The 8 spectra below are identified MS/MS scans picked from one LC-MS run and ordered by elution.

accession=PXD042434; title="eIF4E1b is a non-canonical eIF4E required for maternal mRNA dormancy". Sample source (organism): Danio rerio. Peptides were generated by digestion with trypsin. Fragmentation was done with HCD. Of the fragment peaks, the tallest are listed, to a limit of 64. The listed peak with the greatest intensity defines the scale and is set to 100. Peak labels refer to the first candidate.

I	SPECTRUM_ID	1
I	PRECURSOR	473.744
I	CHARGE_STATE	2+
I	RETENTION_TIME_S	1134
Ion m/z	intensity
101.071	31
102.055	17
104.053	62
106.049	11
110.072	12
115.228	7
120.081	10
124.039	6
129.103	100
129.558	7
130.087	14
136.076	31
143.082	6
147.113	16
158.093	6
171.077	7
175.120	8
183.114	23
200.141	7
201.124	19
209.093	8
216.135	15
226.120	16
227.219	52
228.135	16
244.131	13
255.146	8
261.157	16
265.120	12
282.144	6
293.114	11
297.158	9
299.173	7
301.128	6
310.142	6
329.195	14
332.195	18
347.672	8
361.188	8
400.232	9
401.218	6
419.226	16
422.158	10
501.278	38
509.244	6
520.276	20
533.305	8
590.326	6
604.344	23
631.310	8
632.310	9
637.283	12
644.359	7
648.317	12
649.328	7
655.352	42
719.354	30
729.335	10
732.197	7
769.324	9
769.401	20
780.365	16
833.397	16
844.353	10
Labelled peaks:
m/z 104.053: imm M
m/z 655.352: y_7-CH4SO+
m/z 501.278: y_5+
m/z 719.354: y_7+
m/z 769.401: y_8-CH4SO+
m/z 228.135: b_2+
m/z 833.397: y_8+
m/z 226.120: int AGP
m/z 329.195: y_3+
m/z 648.317: y_6+
m/z 400.232: y_4+
m/z 255.146: y_2-NH3+
m/z 175.120: y_1+
m/z 200.141: a_2+
m/z 299.173: b_3+
m/z 282.144: b_3-NH3+
m/z 158.093: y_1-NH3+
Possible peptides:
1. LNAM[+15.9949]TAGPR, 99%
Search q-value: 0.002
Probable co-eluting peptide: SKYEEMQTSANK (3+), giving y_1+ 147.113, b_2+ 216.135, y_2+ 261.157, y_3+ 332.195, y_4+ 419.226, y_5+ 520.276, b_5+ 637.283

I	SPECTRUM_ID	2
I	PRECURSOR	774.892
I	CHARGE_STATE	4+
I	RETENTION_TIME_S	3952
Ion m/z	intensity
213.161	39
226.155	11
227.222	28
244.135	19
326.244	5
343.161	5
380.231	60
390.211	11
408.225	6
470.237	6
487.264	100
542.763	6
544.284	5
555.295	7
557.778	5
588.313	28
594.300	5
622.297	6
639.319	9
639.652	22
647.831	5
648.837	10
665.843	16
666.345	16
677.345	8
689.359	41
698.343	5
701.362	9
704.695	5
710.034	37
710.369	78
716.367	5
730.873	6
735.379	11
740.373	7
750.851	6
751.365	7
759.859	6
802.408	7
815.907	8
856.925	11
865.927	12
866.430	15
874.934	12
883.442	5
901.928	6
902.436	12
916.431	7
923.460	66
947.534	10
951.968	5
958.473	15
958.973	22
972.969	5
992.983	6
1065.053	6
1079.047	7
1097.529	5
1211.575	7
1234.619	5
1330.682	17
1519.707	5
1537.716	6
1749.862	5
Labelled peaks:
m/z 487.264: y_5+
m/z 923.460: y_9+
m/z 689.359: y_7+
m/z 213.161: b_2+
m/z 588.313: y_6+
m/z 244.135: y_5++
m/z 1330.682: y_14-H2O+
m/z 666.345: y_14-H2O++ iso1
m/z 665.843: y_14-H2O++
m/z 866.430: b_16-NH3++
m/z 865.927: b_16-H2O++
m/z 874.934: b_16++
m/z 390.211: y_4+
m/z 648.837: b_12++
m/z 947.534: b_9+
m/z 1079.047: b_21-NH3++
m/z 470.237: y_5-NH3+
m/z 1234.619: y_13-NH3+
m/z 951.968: b_18++
m/z 326.244: b_3+
m/z 343.161: int LND
m/z 716.367: y_15-H2O++
Possible peptides:
1. VILNDAAHLPHDYSTTPGGTLFSTTPGGTR, 90%
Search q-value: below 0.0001

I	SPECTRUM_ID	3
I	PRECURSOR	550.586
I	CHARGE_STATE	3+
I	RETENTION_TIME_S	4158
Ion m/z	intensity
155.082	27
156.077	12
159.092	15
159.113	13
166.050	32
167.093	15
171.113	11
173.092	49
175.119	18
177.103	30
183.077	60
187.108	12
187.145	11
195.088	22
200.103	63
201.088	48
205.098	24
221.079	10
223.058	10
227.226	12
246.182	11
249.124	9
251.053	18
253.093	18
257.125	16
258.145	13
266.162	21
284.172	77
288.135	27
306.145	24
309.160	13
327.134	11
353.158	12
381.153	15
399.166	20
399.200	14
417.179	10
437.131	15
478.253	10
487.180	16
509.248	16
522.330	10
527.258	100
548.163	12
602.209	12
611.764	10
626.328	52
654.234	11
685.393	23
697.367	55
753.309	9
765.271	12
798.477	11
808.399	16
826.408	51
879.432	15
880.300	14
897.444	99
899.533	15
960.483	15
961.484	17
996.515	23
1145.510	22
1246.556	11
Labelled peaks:
m/z 527.258: y_5+
m/z 897.444: y_9+
m/z 284.172: y_2+
m/z 200.103: b_2+
m/z 183.077: b_2-NH3+
m/z 697.367: y_7+
m/z 626.328: y_6+
m/z 826.408: y_8+
m/z 173.092: int AE-CO
m/z 201.088: int AE
m/z 177.103: int GF-CO
m/z 288.135: int GFT-H2O
m/z 306.145: int GFT
m/z 205.098: int GF
m/z 996.515: y_10+
m/z 1145.510: y_11+
m/z 266.162: y_2-H2O+
m/z 251.053: int TC[+45.9877]
m/z 253.093: int DH
m/z 509.248: y_5-H2O+
m/z 808.399: y_8-H2O+
m/z 257.125: b_3+
m/z 879.432: y_9-H2O+
m/z 381.153: int GADH
m/z 399.200: y_3+
m/z 171.113: int VA
m/z 1246.556: y_12+
m/z 654.234: b_6+
m/z 223.058: int TC[+45.9877]-CO
m/z 753.309: b_7+
m/z 249.124: int FT
Possible peptides:
1. AQGFTC[+45.9877]VAEAVGADHK, 90%

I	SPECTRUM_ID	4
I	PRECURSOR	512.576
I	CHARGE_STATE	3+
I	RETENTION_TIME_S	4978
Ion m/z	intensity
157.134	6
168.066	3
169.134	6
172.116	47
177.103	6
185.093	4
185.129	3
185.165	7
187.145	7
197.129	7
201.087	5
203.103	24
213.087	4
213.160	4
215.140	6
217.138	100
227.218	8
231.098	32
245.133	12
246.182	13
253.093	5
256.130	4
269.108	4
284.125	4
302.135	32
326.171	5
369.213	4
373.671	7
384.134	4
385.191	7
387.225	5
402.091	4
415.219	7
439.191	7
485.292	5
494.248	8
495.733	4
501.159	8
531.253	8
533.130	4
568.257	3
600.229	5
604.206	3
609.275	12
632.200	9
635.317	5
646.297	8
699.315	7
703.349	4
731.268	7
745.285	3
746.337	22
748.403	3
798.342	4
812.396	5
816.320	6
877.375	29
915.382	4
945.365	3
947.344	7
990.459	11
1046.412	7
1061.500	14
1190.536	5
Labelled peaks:
m/z 217.138: a_2+
m/z 231.098: int TE
m/z 302.135: int TEA
m/z 877.375: y_7+
m/z 203.103: int TE-CO
m/z 746.337: y_6+
m/z 1061.500: y_9+
m/z 246.182: y_2+
m/z 609.275: y_5+
m/z 245.133: b_2+
m/z 990.459: y_8+
m/z 531.253: y_9++
m/z 494.248: y_4+
m/z 646.297: y_11++
m/z 501.159: int HDC[+45.9877]V
m/z 187.145: int LT-CO
m/z 415.219: int LTEA
m/z 439.191: y_7++
m/z 197.129: int LT-H2O
m/z 373.671: y_6++
m/z 215.140: int LT
m/z 157.134: int AI-CO
m/z 201.087: int EA
m/z 1190.536: y_10+
m/z 253.093: int HD
m/z 269.108: int MH
m/z 402.091: int HDC[+45.9877]
m/z 533.130: int MHDC[+45.9877]
m/z 284.125: int TEA-H2O
m/z 213.087: int TE-H2O
m/z 495.733: y_8++
m/z 384.134: int MHD
m/z 185.129: int AI
Possible peptides:
1. MLTEAIMHDC[+45.9877]VVK, 90%

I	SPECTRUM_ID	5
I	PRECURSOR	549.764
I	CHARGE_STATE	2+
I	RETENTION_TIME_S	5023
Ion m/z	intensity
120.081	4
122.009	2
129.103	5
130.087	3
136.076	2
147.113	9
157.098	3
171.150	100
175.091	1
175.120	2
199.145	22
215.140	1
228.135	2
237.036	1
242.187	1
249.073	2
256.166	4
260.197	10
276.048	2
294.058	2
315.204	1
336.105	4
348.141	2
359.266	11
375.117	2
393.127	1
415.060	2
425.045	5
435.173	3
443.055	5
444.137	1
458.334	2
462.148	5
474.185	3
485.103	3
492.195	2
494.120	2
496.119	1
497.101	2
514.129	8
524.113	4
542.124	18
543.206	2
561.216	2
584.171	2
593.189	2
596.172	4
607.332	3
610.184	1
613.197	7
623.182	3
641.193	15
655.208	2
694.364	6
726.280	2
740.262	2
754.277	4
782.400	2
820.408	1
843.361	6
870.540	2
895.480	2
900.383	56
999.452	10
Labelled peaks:
m/z 171.150: a_2+
m/z 900.383: y_8+
m/z 199.145: b_2+
m/z 641.193: b_6+
m/z 359.266: y_3+
m/z 260.197: y_2+
m/z 999.452: y_9+
m/z 147.113: y_1+
m/z 613.197: a_6+
m/z 694.364: y_6+
m/z 843.361: y_7+
m/z 129.103: y_1-H2O+
m/z 443.055: int GC[+45.9877]SC[+45.9877]
m/z 336.105: int SC[+45.9877]V
m/z 256.166: b_3+
m/z 130.087: y_1-NH3+
m/z 623.182: b_6-H2O+
m/z 435.173: int SC[+45.9877]VV
m/z 474.185: b_5-H2O+
m/z 485.103: int C[+45.9877]SC[+45.9877]V
m/z 157.098: int VG
m/z 607.332: y_5+
m/z 458.334: y_4+
m/z 294.058: int GC[+45.9877]S
m/z 740.262: b_7+
m/z 348.141: int C[+45.9877]VV
m/z 492.195: b_5+
m/z 276.048: int GC[+45.9877]S-H2O
m/z 249.073: int C[+45.9877]V
m/z 242.187: y_2-H2O+
m/z 393.127: int VGC[+45.9877]S
m/z 237.036: int C[+45.9877]S
Possible peptides:
1. VVGC[+45.9877]SC[+45.9877]VVIK, 90%

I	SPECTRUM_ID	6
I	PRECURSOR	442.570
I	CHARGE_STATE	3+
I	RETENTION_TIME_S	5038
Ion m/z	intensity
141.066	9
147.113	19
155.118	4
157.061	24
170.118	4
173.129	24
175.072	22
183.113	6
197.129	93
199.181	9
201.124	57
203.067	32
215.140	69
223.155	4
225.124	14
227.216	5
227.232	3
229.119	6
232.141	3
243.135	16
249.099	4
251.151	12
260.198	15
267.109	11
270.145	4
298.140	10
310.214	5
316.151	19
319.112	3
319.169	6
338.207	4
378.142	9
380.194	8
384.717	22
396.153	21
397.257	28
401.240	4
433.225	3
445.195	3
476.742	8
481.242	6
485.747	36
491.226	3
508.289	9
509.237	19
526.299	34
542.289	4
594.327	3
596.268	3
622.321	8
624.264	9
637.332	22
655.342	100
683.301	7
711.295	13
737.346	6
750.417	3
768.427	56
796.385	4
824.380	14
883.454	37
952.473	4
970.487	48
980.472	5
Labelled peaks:
m/z 655.342: y_5+
m/z 215.140: a_2+
m/z 201.124: int LS
m/z 768.427: y_6+
m/z 970.487: y_8+
m/z 883.454: y_7+
m/z 485.747: y_8++
m/z 526.299: y_4+
m/z 203.067: int SD
m/z 397.257: y_3+
m/z 173.129: int LS-CO
m/z 384.717: y_6++
m/z 637.332: y_5-H2O+
m/z 175.072: int SD-CO
m/z 396.153: int EEH
m/z 147.113: y_1+
m/z 509.237: int IEEH
m/z 316.151: int LSD
m/z 243.135: b_2+
m/z 260.198: y_2+
m/z 225.124: b_2-H2O+
m/z 251.151: int HL
m/z 267.109: int EH
m/z 298.140: int LSD-H2O
m/z 508.289: y_4-H2O+
m/z 378.142: int EEH-H2O
m/z 380.194: int EHL
m/z 476.742: y_8-H2O++
m/z 183.113: int LS-H2O
m/z 229.119: int DI
m/z 319.169: y_5-H2O++
m/z 542.289: y_9++
m/z 249.099: int EH-H2O
m/z 223.155: int HL-CO
m/z 338.207: b_3-H2O+
m/z 952.473: y_8-H2O+
m/z 445.195: int SDIE
m/z 750.417: y_6-H2O+
m/z 433.225: y_7-H2O++
Possible peptides:
1. ELLSDIEEHLK, 99%
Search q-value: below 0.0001

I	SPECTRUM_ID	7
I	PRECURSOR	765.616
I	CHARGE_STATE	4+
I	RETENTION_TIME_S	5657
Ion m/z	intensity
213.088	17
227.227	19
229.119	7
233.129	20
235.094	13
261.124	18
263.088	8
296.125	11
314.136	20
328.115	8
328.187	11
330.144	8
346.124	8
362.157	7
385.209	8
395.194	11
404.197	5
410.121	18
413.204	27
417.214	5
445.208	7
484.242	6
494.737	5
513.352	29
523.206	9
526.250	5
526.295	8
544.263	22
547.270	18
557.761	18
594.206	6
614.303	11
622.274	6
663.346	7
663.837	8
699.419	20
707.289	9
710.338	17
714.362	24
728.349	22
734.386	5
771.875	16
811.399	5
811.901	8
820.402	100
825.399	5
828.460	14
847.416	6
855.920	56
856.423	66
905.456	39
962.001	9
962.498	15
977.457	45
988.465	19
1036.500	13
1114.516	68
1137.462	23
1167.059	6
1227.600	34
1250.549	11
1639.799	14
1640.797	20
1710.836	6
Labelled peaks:
m/z 820.402: y_14++
m/z 1114.516: y_9+
m/z 856.423: y_15++ iso1
m/z 855.920: y_15++
m/z 977.457: y_8+
m/z 905.456: y_16++
m/z 1227.600: y_10+
m/z 513.352: y_4+
m/z 413.204: int PDTV
m/z 714.362: y_12++
m/z 1137.462: b_10+
m/z 728.349: b_7+
m/z 544.263: b_5+
m/z 233.129: int PY-CO
m/z 699.419: y_6+
m/z 1640.797: y_14+ iso1
m/z 314.136: int TDP
m/z 988.465: b_9+
m/z 547.270: y_14+++
m/z 410.121: int PYC[+45.9877]
m/z 261.124: int PY
m/z 557.761: y_9++
m/z 213.088: int DP
m/z 710.338: b_7-H2O+
m/z 771.875: y_13++
m/z 962.498: y_17++ iso1
m/z 828.460: y_7+
m/z 1639.799: y_14+
m/z 235.094: int C[+45.9877]I-CO
m/z 1036.500: y_18++
m/z 1250.549: b_11+
m/z 614.303: y_10++
m/z 328.187: b_3+
m/z 296.125: int TDP-H2O
m/z 523.206: int PYC[+45.9877]I
m/z 707.289: int PSPYC[+45.9877]I
m/z 962.001: y_17++
m/z 263.088: int C[+45.9877]I
m/z 811.901: y_14-H2O++ iso1
m/z 663.837: y_11++
m/z 328.115: int ETD-H2O
m/z 346.124: int ETD
m/z 663.346: int PDTVIH
m/z 445.208: int PSPY
m/z 229.119: int VE
m/z 362.157: int C[+45.9877]IV
m/z 1710.836: y_15+
m/z 622.274: int PYC[+45.9877]IV
m/z 847.416: y_15-NH3++
m/z 594.206: int PSPYC[+45.9877]
m/z 526.250: b_5-H2O+
m/z 825.399: b_8+
m/z 811.399: y_14-H2O++
Possible peptides:
1. VVETDPSPYC[+45.9877]IVAPDTVIHC[+45.9877]EGEPIKR, 90%

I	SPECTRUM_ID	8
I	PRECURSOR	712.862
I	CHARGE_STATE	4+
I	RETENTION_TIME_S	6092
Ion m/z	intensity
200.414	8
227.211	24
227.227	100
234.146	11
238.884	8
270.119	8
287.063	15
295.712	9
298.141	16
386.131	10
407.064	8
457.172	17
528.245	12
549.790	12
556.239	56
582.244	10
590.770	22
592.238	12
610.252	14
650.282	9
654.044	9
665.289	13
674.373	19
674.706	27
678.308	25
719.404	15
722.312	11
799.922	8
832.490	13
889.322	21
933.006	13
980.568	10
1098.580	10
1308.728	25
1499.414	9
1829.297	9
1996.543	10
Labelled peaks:
m/z 556.239: b_5+
m/z 1308.728: y_12+
m/z 889.322: b_8+
m/z 457.172: b_4+
m/z 298.141: int PAE
m/z 719.404: y_7+
m/z 287.063: b_2+
m/z 832.490: y_8+
m/z 549.790: y_10++
m/z 528.245: a_5+
m/z 234.146: y_2+
m/z 722.312: b_7-H2O+
m/z 386.131: b_3+
m/z 1098.580: y_10+
m/z 980.568: y_18++
m/z 650.282: b_12++
m/z 654.044: y_18+++
Possible peptides:
1. HC[+45.9877]VAVPSC[+45.9877]PAELLKPIHEITAEAISK, 90%